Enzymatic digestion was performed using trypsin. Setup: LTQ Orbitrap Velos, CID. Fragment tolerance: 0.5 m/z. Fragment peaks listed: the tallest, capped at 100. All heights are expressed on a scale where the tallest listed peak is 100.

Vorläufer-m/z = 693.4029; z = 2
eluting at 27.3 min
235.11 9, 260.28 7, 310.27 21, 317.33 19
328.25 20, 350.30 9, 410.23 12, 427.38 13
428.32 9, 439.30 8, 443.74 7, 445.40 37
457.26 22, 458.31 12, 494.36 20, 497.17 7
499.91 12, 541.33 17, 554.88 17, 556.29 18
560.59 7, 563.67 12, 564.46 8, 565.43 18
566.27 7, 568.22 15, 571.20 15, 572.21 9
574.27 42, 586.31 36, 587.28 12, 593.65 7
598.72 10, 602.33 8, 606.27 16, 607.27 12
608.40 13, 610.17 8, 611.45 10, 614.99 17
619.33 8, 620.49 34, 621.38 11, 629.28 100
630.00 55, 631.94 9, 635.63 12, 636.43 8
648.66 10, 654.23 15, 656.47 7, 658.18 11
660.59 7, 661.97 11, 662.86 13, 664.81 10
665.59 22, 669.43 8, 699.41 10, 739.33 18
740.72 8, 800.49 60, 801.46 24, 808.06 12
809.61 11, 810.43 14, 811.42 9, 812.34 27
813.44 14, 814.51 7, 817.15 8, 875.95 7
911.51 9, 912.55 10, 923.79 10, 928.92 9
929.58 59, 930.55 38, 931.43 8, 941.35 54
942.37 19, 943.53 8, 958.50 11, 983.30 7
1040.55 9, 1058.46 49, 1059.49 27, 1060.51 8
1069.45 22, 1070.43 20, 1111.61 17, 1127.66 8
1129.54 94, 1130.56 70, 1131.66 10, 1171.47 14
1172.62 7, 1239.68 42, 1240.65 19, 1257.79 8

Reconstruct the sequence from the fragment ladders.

Neutral mass 1384.791 Da (precursor m/z 693.4029, 2+).

We read the y series from the C-terminus, starting from water plus a proton (19.018):
y2 260.28: +241.26 = a gap that could be K/Q + L/I
y3 317.33: +57.05 = G
y4 445.40: +128.07 = K/Q
y5 574.27: +128.87 = E
y7 800.49: +226.22 = a gap that could be E + P, or L/I + L/I
y8 929.58: +129.09 = E
y9 1058.46: +128.88 = E
y10 1129.54: +71.08 = A
y11 1257.79: +128.25 = K/Q
How far from the last y ion to MH+? 128.01 = a gap that could be K/Q, or A + G

b-ion series, N-terminus onward, starting at 1.007 (a proton):
b ion 328.25: +327.24 = an unresolved gap
b ion 457.26: +129.01 = E
b ion 586.31: +129.05 = E
b ion 699.41: +113.10 = L/I
b ion 812.34: +112.93 = L/I
b ion 941.35: +129.01 = E
b ion 1069.45: +128.10 = K/Q
b ion 1239.68: +170.23 = a gap that could be A + V, or G + L/I
Step from the last b ion to MH+ less water: 128.11 = K/Q

b 1239.68 plus y 260.28 differs from the neutral mass plus two protons by 113.15 = L/I

Putting the steps together: (128.01 Da)(K/Q)AEELLE(K/Q)GL(K/Q). This is not a full sequence. I and L are not distinguished.

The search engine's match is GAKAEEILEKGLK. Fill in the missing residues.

Gap 128.01 -> GA (128.059)
Its calculated mass is 1384.793 Da, and the precursor gives 1384.791.

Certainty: 99%
Interpreted peaks:
- y2, 260.28
- b4-H2O, 310.27
- y3, 317.33
- b4, 328.25
- b5-H2O, 439.30
- y4, 445.40
- b5, 457.26
- y5-H2O or y10-H2O++, 556.29
- y10++, 565.43
- b6-H2O, 568.22
- y5, 574.27
- b6, 586.31
- b6 isotope, 587.28
- b12++ or y11-H2O++, 620.49
- y11++, 629.28
- y12++, 664.81
- y6-H2O, 669.43
- b7, 699.41
- y7, 800.49
- y7 isotope, 801.46
- b8, 812.34
- b8 isotope, 813.44
- y8-H2O, 911.51
- y8-NH3, 912.55
- y8, 929.58
- y8 isotope, 930.55
- b9, 941.35
- b9 isotope, 942.37
- y9-H2O, 1040.55
- y9, 1058.46
- y9 isotope, 1059.49
- b10, 1069.45
- y10-H2O, 1111.61
- y10, 1129.54
- y10 isotope, 1130.56
- b12, 1239.68
- b12 isotope, 1240.65
- y11, 1257.79